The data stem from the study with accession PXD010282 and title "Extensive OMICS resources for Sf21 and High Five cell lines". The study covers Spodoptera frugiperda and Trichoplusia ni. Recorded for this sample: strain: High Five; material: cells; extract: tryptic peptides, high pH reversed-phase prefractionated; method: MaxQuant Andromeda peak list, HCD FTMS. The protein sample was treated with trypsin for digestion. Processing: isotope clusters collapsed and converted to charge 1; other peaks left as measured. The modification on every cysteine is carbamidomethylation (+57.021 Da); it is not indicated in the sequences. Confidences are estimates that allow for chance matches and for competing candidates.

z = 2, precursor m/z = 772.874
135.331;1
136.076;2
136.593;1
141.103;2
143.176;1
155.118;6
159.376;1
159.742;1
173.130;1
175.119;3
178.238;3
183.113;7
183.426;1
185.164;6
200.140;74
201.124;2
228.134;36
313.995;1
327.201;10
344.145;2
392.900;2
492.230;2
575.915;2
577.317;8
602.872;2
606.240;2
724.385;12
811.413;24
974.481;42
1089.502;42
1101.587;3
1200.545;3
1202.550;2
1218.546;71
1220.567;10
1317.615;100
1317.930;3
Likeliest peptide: NIVEDYSFGTLMR
How sure: 99%
Other contenders: none close
Modified residues: none | Chemical formula: C68H105N17O22S | Observed mass: 1543.733 Da | Order taken from the database: N1-I2, G9-M12
Identified fragments:
y11 1317.615
a2 200.140
y10 1218.546
y8 974.481
y9 1089.502
b2 228.134
y7 811.413
y6 724.385
b3 327.201
y5 577.317
y1 175.119
y10-H2O 1200.545
internal-VED 344.145
imm(Y) 136.076